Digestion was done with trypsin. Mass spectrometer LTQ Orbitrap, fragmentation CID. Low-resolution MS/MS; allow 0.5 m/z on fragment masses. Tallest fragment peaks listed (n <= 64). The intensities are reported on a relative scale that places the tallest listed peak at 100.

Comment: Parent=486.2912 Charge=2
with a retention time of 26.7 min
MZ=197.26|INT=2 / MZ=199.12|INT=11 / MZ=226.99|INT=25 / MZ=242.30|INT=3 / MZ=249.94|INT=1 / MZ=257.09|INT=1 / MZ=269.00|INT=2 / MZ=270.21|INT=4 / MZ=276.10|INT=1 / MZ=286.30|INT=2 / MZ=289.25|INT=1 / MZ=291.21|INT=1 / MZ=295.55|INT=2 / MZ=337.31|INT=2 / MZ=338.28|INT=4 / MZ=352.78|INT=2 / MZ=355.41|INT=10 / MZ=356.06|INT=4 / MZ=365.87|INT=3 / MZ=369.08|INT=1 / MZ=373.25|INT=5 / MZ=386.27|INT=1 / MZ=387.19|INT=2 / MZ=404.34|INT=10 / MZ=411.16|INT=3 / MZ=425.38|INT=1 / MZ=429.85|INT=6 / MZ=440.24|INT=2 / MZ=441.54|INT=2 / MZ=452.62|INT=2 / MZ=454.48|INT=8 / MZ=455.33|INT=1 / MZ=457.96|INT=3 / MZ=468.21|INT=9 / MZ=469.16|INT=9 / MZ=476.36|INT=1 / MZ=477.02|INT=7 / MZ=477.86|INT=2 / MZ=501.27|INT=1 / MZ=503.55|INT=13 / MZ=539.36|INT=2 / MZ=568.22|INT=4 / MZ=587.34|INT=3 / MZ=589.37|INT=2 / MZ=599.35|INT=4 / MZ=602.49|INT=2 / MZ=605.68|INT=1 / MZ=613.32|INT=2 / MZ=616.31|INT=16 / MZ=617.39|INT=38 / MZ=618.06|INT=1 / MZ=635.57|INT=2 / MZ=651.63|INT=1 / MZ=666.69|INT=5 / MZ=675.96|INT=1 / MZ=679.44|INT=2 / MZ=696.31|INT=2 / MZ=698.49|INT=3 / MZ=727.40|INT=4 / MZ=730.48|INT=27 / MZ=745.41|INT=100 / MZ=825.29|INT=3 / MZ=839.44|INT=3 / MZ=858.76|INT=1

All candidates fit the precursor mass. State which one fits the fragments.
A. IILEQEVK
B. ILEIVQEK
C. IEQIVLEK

Which one? B, ILEIVQEK.

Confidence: 99%
Fragment matches: a2 at 199.12, b2 at 226.99, b3-H2O at 338.28, b3 at 356.06, y6^2 at 373.25, y3-NH3 at 387.19, y3 at 404.34, y7^2 at 429.85, b4 at 469.16, b5 at 568.22, y5-NH3 at 599.35, y5 at 616.31, b6-NH3 at 679.44, y6-H2O at 727.40, y6 at 745.41, b7 at 825.29